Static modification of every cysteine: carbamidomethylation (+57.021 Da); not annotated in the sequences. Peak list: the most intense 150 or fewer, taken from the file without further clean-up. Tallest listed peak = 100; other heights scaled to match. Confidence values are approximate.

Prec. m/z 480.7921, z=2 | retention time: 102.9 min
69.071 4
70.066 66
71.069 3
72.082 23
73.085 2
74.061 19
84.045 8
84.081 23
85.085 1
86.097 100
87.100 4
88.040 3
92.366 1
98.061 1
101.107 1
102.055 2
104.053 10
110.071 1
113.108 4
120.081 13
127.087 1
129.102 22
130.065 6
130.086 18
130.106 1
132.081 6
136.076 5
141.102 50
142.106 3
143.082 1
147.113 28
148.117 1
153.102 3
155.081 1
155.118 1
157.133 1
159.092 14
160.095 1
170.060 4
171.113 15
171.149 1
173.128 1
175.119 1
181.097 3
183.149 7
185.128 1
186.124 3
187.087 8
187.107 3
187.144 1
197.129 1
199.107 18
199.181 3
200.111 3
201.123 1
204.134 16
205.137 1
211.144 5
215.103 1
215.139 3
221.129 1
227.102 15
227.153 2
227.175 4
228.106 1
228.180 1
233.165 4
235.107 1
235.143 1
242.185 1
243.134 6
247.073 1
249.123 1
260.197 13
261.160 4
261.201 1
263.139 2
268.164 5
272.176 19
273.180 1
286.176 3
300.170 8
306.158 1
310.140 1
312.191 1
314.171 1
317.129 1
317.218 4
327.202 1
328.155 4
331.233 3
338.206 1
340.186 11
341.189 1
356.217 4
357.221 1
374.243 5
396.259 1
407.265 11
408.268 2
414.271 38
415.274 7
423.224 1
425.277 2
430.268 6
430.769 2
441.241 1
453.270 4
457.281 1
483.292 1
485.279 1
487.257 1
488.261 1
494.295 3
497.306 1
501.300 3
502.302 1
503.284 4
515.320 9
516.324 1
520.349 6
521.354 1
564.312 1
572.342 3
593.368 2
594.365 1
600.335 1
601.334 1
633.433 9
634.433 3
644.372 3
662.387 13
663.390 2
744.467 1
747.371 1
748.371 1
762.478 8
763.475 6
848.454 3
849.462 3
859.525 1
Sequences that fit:
#1 TPELIFLK: 99%
Formula: C47H77N9O12 | Mass error: +0.5 ppm | Bonds covered: 7 of 7 | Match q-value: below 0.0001 | Species: Glycine max
Assigned peaks: 70.066 imm(P), 71.069 imm(P) isotope, 74.061 a_1, 84.045 imm(E-H2O), 84.081 imm(K-NH3), 85.085 imm(K-NH3) isotope, 86.097 imm(L/I), 87.100 imm(L/I) isotope, 101.107 imm(K), 102.055 imm(E), 120.081 imm(F), 129.102 y_1-H2O, 130.086 y_1-NH3, 130.106 y_1-H2O isotope, 147.113 y_1, 148.117 y_1 isotope, 171.113 a_2, 181.097 b_2-H2O, 199.107 b_2, 199.181 internal-LI-CO, 200.111 b_2 isotope, 215.139 internal-EL-CO, 227.102 internal-PE, 227.175 internal-LI, 228.106 internal-PE isotope, 228.180 internal-LI isotope, 233.165 internal-IF-CO, 242.185 y_2-H2O, 243.134 internal-EL, 260.197 y_2, 261.160 internal-IF, 261.201 y_2 isotope, 310.140 b_3-H2O, 317.218 y_5^2, 338.206 internal-ELI-H2O, 340.186 internal-PEL, 341.189 internal-PEL isotope, 356.217 internal-ELI, 357.221 internal-ELI isotope, 374.243 internal-LIF, 407.265 y_3, 408.268 y_3 isotope, 423.224 b_4-H2O, 430.268 y_7^2, 430.769 y_7^2 isotope, 453.270 internal-PELI, 503.284 internal-ELIF, 520.349 y_4, 521.354 y_4 isotope, 600.335 internal-PELIF, 601.334 internal-PELIF isotope, 633.433 y_5, 634.433 y_5 isotope, 744.467 y_6-H2O, 762.478 y_6, 763.475 y_6 isotope, 859.525 y_7

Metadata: The sample originates from Glycine max. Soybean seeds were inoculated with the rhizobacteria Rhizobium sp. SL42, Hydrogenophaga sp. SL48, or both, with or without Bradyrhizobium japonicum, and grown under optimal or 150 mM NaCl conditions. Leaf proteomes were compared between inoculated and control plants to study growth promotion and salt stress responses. Recorded for this sample: material: leaf; setting: growth chamber, vermiculite; time: 28 days after planting. The digest was prepared with trypsin. Instrument used: Q Exactive HF.